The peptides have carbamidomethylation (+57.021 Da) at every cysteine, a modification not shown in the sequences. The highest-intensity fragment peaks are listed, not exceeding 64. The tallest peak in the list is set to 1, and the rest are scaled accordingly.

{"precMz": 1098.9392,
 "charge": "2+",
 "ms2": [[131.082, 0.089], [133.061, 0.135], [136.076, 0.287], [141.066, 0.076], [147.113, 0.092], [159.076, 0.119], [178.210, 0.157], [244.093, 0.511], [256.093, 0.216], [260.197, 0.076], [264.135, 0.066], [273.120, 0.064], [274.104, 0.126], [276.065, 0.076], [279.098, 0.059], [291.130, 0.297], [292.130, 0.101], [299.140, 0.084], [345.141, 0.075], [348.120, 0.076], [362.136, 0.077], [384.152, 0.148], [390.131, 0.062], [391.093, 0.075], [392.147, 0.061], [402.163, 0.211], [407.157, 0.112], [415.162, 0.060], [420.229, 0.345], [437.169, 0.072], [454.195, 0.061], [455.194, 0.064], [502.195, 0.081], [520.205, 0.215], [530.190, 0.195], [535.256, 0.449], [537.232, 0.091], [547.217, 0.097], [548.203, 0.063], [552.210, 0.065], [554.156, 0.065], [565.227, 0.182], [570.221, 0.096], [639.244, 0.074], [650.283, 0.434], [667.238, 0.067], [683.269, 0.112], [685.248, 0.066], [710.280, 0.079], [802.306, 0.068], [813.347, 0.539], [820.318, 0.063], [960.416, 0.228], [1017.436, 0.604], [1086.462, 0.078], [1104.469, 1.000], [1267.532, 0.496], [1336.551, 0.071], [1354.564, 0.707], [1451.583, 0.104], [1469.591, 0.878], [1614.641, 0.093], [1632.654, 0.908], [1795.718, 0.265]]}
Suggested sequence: GTDQYYDSYSGFYDDCIK
Confidence: 0.99
Next best: none
PTMs: only the fixed ones | Error: +0.4 ppm | Explained intensity: 83% | Bonds covered: 16 of 17 | Precursor neutral mass: 2195.864 Da | Residues whose order the peaks leave open: G1-T2
What each peak is: {"y9": 1104.47, "y13": 1632.65, "y12": 1469.59, "y11": 1354.56, "y8": 1017.44, "y6": 813.35, "int. DQ": 244.09, "y10": 1267.53, "y4": 535.26, "y5": 650.28, "y3": 420.23, "imm. Y": 136.08, "y14": 1795.72, "y7": 960.42, "b3-18": 256.09, "b4": 402.16, "b5": 565.23, "b4-18": 384.15, "b3": 274.10, "b2": 159.08, "int. DQY": 407.16, "y12-18": 1451.58, "int. QY": 292.13, "b5-18": 547.22, "int. DQYY": 570.22, "y13-18": 1614.64, "y1": 147.11, "a5": 537.23, "a2": 131.08, "b6-18": 710.28, "y9-18": 1086.46, "y2": 260.20, "int. DC": 276.07, "b2-18": 141.07, "int. TDQ": 345.14, "int. DDC": 391.09, "y11-18": 1336.55, "int. QY-28": 264.14, "int. YDDC": 554.16, "int. QYY": 455.19, "b5-17": 548.20, "int. YD": 279.10}

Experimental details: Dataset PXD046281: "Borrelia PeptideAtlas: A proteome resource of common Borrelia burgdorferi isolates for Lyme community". Species of origin: Borreliella burgdorferi. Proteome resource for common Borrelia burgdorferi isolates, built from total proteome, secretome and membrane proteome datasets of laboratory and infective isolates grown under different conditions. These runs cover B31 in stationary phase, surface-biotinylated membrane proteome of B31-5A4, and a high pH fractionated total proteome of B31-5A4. Recorded for this sample: run type: fraction series; strain: B31-5A4; extract: total proteome, high pH reversed-phase fractionation; fraction: fraction 10.